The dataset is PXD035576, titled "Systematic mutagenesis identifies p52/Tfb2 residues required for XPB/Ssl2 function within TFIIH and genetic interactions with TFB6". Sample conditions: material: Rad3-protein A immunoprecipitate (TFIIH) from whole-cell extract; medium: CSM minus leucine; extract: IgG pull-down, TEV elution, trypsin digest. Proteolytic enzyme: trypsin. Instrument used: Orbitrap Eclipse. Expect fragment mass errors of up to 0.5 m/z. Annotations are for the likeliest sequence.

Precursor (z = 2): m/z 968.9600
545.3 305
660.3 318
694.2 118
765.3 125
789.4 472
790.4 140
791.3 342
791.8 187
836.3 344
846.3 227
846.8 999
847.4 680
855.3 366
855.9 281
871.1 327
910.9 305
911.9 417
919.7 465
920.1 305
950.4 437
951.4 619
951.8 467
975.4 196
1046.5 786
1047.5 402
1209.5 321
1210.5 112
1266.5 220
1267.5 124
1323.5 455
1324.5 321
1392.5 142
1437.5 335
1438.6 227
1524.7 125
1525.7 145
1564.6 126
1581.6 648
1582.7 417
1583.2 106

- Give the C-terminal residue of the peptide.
  Arginine (R)

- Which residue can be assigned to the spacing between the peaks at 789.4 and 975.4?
  Observed 186.0, residue mass 186.1, matched to tryptophan (W).

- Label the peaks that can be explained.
  y4 545.3, y5 +D 660.3, y6 +E 789.4, y7 +W 975.4, y8 +A 1046.5, y9 +Y 1209.5, y10 +G 1266.5, y11 +G 1323.5, y12 +N 1437.5, y13 +S 1524.7, y14 +G 1581.6, y14++ 791.3, y15++ +Q 855.3, y16++ +L 911.9, b13 1392.5, y14-NH3 1564.6, y15-H2O++ 846.3, y6 13C 790.4, y8 13C 1047.5, y9 13C 1210.5, y10 13C 1267.5, y11 13C 1324.5, y12 13C 1438.6, y13 13C 1525.7, y14 13C 1582.7

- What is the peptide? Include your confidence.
  NLQGSNGGYAWEDEIKR
Posterior probability: 99%